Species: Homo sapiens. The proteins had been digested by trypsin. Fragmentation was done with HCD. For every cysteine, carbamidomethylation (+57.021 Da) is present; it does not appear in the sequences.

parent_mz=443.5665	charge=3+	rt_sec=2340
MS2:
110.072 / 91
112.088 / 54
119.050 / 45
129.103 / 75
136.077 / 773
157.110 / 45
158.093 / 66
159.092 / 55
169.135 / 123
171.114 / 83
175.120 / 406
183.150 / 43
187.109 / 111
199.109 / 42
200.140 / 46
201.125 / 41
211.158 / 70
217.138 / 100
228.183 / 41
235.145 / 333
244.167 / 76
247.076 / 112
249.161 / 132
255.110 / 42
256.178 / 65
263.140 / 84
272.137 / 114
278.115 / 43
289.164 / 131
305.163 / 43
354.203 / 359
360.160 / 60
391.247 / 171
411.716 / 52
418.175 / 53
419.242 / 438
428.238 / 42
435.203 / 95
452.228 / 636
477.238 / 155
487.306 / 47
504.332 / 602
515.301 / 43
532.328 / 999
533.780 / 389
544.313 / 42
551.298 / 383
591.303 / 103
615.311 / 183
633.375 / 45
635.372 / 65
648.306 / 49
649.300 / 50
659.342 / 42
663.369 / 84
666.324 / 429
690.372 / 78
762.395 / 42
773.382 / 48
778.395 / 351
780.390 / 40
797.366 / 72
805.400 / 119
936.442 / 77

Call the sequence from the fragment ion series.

Precursor record: m/z 443.5665 | charge 3+ | neutral mass 1327.678 Da.

Take water plus a proton (19.018) as the start and read the y series from the C-terminus:
y1 175.120: +156.102 = R
y2 289.164: +114.044 = N
y3 452.228: +163.064 = Y
y4 551.298: +99.070 = V
y5 666.324: +115.026 = D
y6 797.366: +131.042 = M
Delta mass, final y ion to intact peptide (MH+): 531.32 = an unresolved gap

b series from the N-terminal end, starting value H+ (1.007):
b2 256.178: +255.171 = perhaps R + V (order unknown)
b3 419.242: +163.064 = Y
b4 532.328: +113.086 = L/I
b5 663.369: +131.041 = M
b6 778.395: +115.026 = D

What the steps support is {255.171}YLMDVYNR; they leave the rest open. Mass does not tell L from I, so L stands for either.

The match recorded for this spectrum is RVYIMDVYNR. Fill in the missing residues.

RV weighs 255.170, for the gap of 255.171.
Calculated mass 1327.671 Da; observed 1327.678 Da.

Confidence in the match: very strong
Ion assignments: 112.088 (Imm-R-NH3), 136.077 (Imm-Y), 157.110 (y(1)-H2O), 158.093 (y(1)-NH3), 175.120 (y(1)), 228.183 (a(2)), 235.145 (internal-VY-CO), 247.076 (internal-MD), 256.178 (b(2)), 263.140 (internal-VY), 272.137 (y(2)-NH3), 278.115 (internal-YN), 289.164 (y(2)), 360.160 (internal-IMD), 391.247 (a(3)), 419.242 (b(3)), 435.203 (y(3)-NH3), 452.228 (y(3)), 504.332 (a(4)), 515.301 (b(4)-NH3), 532.328 (b(4)), 551.298 (y(4)), 635.372 (a(5)), 649.300 (y(5)-NH3), 663.369 (b(5)), 666.324 (y(5)), 778.395 (b(6)), 797.366 (y(6))